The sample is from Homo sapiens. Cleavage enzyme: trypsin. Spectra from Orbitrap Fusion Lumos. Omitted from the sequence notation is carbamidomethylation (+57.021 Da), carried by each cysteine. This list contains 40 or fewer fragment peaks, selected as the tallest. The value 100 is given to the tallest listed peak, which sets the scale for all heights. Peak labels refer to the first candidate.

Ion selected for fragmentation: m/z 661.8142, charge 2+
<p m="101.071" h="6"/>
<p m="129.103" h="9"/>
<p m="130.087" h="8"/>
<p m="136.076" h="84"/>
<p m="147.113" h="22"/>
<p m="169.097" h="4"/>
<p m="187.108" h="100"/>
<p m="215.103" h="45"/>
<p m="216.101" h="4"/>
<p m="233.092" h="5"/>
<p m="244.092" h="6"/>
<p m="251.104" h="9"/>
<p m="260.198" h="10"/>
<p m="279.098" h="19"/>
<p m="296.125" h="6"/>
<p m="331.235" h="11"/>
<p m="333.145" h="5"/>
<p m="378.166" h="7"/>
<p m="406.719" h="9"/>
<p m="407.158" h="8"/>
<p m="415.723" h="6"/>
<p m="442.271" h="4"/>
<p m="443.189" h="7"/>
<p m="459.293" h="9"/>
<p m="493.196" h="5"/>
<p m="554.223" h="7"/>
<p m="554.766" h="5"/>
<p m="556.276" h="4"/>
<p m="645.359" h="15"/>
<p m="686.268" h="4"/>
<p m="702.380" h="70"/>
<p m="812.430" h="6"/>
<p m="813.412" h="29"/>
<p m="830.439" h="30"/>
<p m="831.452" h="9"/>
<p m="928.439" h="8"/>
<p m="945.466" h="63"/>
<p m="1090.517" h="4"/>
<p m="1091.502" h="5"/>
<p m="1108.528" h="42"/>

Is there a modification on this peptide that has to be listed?
No modification to report.

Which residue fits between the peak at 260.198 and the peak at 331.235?
The spacing of 71.037 matches alanine (A), whose residue mass is 71.037.

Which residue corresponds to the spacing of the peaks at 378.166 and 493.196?
The interval measures 115.030 and matches aspartate (D), residue mass 115.027.

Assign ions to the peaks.
y1: 147.113
y2: 260.198
y3: 331.235
y4: 459.293
y6: 645.359
y7: 702.380
y8: 830.439
y8++: 415.723
y9: 945.466
y10: 1108.528
y10++: 554.766
b2: 215.103
b3: 378.166
b4: 493.196
y1-H2O: 129.103
y1-NH3: 130.087
y4-NH3: 442.271
y8-H2O: 812.430
y8-NH3: 813.412
y8-H2O++: 406.719
y9-NH3: 928.439
y10-H2O: 1090.517
y10-NH3: 1091.502
a2: 187.108
DQ internal: 244.092
YD-CO internal: 251.104
YD internal: 279.098
YDQ internal: 407.158
Q immonium: 101.071
Y immonium: 136.076

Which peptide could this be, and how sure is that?
DVYDQGGEQAIK (confident, 99%)

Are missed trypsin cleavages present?
No site was missed.

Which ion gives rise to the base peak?
m/z 187.108: a2, the first 2 residues (DV), charge 1+, minus CO.